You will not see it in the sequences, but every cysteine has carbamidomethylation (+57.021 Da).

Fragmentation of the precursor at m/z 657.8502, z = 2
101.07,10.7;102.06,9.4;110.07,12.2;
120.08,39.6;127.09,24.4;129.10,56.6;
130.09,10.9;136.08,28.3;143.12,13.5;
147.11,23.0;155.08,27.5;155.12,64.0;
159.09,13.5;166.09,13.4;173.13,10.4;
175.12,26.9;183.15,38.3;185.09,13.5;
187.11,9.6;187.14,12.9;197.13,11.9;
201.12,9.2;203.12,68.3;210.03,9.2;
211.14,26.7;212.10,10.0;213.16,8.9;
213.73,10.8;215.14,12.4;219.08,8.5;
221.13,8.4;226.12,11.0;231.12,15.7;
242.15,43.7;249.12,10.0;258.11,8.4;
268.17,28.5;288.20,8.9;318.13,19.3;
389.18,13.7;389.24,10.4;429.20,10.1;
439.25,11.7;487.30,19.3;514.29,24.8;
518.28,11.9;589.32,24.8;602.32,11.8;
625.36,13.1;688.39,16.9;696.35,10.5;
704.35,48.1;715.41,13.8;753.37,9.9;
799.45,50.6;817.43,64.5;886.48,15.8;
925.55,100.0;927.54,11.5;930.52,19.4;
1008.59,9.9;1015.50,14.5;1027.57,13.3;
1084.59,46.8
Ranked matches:
#1 VMGPLIDAELEK: very high
Modified residues: none
Explained intensity: 36%
Bond coverage: 9 of 11
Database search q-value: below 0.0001
Protein match: SH3 domain-containing protein (DPMN_069327, A0A9D4BUW3)
Position in protein: 173-184
Identified fragments:
101.07,10.7 [none];102.06,9.4 [imm E];110.07,12.2 [none];
120.08,39.6 [none];127.09,24.4 [none];129.10,56.6 [y1-H2O];
130.09,10.9 [y1-NH3];136.08,28.3 [none];143.12,13.5 [none];
147.11,23.0 [y1];155.08,27.5 [none];155.12,64.0 [none];
159.09,13.5 [none];166.09,13.4 [none];173.13,10.4 [none];
175.12,26.9 [none];183.15,38.3 [none];185.09,13.5 [none];
187.11,9.6 [none];187.14,12.9 [none];197.13,11.9 [none];
201.12,9.2 [none];203.12,68.3 [a2];210.03,9.2 [none];
211.14,26.7 [none];212.10,10.0 [none];213.16,8.9 [none];
213.73,10.8 [none];215.14,12.4 [none];219.08,8.5 [none];
221.13,8.4 [none];226.12,11.0 [none];231.12,15.7 [b2];
242.15,43.7 [none];249.12,10.0 [none];258.11,8.4 [none];
268.17,28.5 [int GPL];288.20,8.9 [none];318.13,19.3 [none];
389.18,13.7 [none];389.24,10.4 [y3];429.20,10.1 [int IDAE];
439.25,11.7 [int PLID];487.30,19.3 [none];514.29,24.8 [y9++];
518.28,11.9 [y4];589.32,24.8 [y5];602.32,11.8 [none];
625.36,13.1 [none];688.39,16.9 [none];696.35,10.5 [none];
704.35,48.1 [y6];715.41,13.8 [none];753.37,9.9 [none];
799.45,50.6 [none];817.43,64.5 [y7];886.48,15.8 [none];
925.55,100.0 [none];927.54,11.5 [none];930.52,19.4 [y8];
1008.59,9.9 [none];1015.50,14.5 [none];1027.57,13.3 [y9];
1084.59,46.8 [y10]

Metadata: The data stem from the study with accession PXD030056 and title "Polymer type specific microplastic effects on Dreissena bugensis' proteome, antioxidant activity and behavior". Sampled organism(s): Dreissena rostriformis bugensis. Sample conditions: material: digestive gland. The peptides result from digestion with trypsin. Spectrometer: Q Exactive HF-X.